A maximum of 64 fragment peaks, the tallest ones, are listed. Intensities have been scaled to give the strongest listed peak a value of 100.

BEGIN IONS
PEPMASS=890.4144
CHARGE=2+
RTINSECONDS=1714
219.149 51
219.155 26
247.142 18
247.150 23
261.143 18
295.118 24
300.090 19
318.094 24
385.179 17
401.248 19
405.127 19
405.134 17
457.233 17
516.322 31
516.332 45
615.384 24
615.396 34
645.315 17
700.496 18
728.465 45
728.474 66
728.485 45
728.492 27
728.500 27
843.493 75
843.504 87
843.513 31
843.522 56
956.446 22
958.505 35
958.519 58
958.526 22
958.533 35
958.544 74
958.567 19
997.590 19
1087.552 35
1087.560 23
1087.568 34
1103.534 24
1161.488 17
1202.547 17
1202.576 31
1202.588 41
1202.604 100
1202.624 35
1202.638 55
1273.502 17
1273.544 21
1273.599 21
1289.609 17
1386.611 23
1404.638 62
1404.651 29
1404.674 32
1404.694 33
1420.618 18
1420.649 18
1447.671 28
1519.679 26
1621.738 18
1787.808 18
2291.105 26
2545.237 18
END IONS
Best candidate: VFLRVLDDEDSDDLE
How sure: 99%
Mods: none; Monoisotopic mass: 1778.8210 Da; Precursor error: -3.8 ppm; Explained intensity: 26%; Taxon: Homo sapiens; Measured neutral mass: 1778.814 Da
Peak identities:
  219.149 a2
  247.142 b2
  261.143 y2
  318.094 internal DSD
  516.332 b4
  615.396 b5
  645.315 b11++
  728.485 b6
  843.513 b7
  958.533 b8
  1087.568 b9
  1202.604 b10
  1404.674 b12
  1420.618 y12
  1519.679 b13

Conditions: In terms of species, the sample is from Homo sapiens. HLA-DQ affinity purification with SPVL3 antibody from cell pellets, acid elution, offline C18 RP-HPLC fractionation at pH 2 (2-min fractions), with iRT peptides added; nanoLC C18 gradient, TripleTOF 5600, positive mode IDA with CID. Experimental condition: run type: fraction series; strain: IHW09084; material: HLA-homozygous B lymphoblastoid cells; medium: RPMI with 15% fetal bovine serum and sodium pyruvate; extract: HLA-DQ-bound peptides (SPVL3 antibody affinity eluate); fraction: RP-HPLC fraction 23. The experiment did not involve protease digestion of the sample. Measured on TripleTOF 5600.